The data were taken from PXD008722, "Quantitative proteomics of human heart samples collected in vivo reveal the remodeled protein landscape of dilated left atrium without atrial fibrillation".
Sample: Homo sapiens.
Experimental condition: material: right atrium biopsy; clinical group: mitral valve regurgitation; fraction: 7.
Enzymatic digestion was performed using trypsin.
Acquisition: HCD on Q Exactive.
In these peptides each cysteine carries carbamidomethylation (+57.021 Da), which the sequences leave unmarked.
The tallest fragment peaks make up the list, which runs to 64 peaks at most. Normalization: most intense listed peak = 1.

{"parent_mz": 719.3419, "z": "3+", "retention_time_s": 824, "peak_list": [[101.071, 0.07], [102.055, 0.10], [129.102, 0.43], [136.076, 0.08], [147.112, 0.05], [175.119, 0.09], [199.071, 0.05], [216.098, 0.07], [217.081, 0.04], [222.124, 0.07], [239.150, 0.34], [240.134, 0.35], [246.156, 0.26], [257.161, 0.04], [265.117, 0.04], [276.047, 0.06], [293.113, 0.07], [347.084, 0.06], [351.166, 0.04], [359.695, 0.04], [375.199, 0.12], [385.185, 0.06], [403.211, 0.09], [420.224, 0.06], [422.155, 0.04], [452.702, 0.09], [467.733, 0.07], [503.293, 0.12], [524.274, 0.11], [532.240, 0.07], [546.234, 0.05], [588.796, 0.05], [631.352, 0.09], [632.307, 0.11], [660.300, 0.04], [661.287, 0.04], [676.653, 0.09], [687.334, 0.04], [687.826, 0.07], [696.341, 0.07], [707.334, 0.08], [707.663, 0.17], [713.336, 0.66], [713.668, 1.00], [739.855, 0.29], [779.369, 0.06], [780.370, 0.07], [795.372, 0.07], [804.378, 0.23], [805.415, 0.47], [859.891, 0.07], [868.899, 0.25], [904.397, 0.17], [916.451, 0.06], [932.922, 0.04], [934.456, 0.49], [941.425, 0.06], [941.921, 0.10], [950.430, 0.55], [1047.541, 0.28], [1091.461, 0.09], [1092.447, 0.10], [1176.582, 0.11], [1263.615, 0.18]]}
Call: QKYEESQSELESSQKEAR
Reliability: near certain
Next best: n/a
Modified residues: none
Theoretical neutral mass: 2155.0029 Da
Backbone bonds with an ion: 17 of 17
Precursor neutral mass: 2155.004 Da
Interpreted peaks: 101.071 is a1, 102.055 is Imm-E, 136.076 is Imm-Y, 175.119 is y1, 199.071 is internal-ES-H2O, 216.098 is internal-SQ, 217.081 is internal-ES, 239.150 is b2-H2O, 240.134 is b2-NH3, 246.156 is y2, 257.161 is b2, 265.117 is internal-YE-CO, 293.113 is internal-YE, 359.695 is y6²⁺, 375.199 is y3, 403.211 is y7²⁺, 420.224 is b3, 422.155 is internal-YEE, 467.733 is y8²⁺, 503.293 is y4, 524.274 is y9²⁺, 532.240 is b4-NH3, 546.234 is b9-H2O²⁺, 588.796 is y10²⁺, 631.352 is y5, 632.307 is y11²⁺, 660.300 is b5-H2O, 661.287 is b5-NH3, 676.653 is y17³⁺, 687.334 is y12-H2O²⁺, 687.826 is y12-NH3²⁺, 696.341 is y12²⁺, 713.336 is prec-H2O³⁺, 713.668 is prec-NH3³⁺, 739.855 is y13²⁺, 795.372 is y14-H2O²⁺, 804.378 is y14²⁺, 805.415 is y7, 859.891 is y15-H2O²⁺, 868.899 is y15²⁺, 916.451 is y8-H2O, 934.456 is y8, 941.425 is y16-H2O²⁺, 941.921 is y16-NH3²⁺, 950.430 is y16²⁺, 1047.541 is y9, 1091.461 is b9-H2O, 1092.447 is b9-NH3, 1176.582 is y10, 1263.615 is y11